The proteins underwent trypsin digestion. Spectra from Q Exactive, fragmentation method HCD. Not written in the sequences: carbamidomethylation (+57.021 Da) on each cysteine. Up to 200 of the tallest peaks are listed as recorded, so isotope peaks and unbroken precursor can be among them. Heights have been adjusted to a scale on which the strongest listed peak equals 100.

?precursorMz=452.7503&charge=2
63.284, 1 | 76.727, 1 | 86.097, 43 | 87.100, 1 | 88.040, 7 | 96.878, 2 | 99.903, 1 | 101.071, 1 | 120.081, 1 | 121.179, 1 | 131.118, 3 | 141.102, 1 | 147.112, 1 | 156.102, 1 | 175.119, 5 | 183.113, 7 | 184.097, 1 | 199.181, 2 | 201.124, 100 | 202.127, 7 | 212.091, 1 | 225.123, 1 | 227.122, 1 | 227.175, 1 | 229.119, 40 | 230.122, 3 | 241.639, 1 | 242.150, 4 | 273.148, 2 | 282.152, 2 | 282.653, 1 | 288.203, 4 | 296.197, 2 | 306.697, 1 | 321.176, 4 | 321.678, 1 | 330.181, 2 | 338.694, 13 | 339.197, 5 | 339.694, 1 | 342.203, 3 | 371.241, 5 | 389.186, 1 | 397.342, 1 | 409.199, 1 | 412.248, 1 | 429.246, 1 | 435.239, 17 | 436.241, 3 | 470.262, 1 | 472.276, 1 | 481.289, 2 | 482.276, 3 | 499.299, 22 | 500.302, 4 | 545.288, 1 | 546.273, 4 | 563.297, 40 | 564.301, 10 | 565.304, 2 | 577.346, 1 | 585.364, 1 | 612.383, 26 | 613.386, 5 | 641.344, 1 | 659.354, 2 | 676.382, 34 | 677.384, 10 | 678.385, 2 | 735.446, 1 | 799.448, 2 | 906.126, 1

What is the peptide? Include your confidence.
{"DLLQM[+15.9949]LR": "confident"}

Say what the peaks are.
a2 at 201.12 | immonium L/I at 86.10 | y4 at 563.30 | b2 at 229.12 | y5 at 676.38 | y5-CH4SO at 612.38 | y4-CH4SO at 499.30 | y3 at 435.24 | y5²⁺ at 338.69 | y5+i at 677.38 | y4+i at 564.30 | a1 at 88.04 | a2+i at 202.13 | y1 at 175.12 | y5-CH4SO+i at 613.39 | y3-CH4SO at 371.24 | y5²⁺+i at 339.20 | y2 at 288.20 | y4-NH3 at 546.27 | y4-CH4SO+i at 500.30 | internal LQ at 242.15 | y3+i at 436.24 | b2+i at 230.12 | b3 at 342.20 | internal LL-CO at 199.18 | y5-NH3 at 659.35 | y5+2i at 678.39 | y4²⁺ at 282.15 | y4+2i at 565.30 | y5-NH3²⁺ at 330.18 | immonium Q at 101.07 | internal LL at 227.18 | immonium L/I+i at 87.10 | y4-H2O at 545.29 | internal LQM[+15.9949] at 389.19 | y4²⁺+i at 282.65 | b4 at 470.26 | y5-CH4SO²⁺ at 306.70

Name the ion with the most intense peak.
The peak at m/z 201.124 is a2: the first 2 residues (DL), charge 1+, minus CO.

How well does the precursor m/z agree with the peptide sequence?
Calculation gives m/z 452.7497, hence an error of +1.4 ppm.

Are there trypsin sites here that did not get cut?
No site was missed.

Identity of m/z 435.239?
m/z 435.239 is due to y3, that is, the last 3 residues (MLR), charge 1+.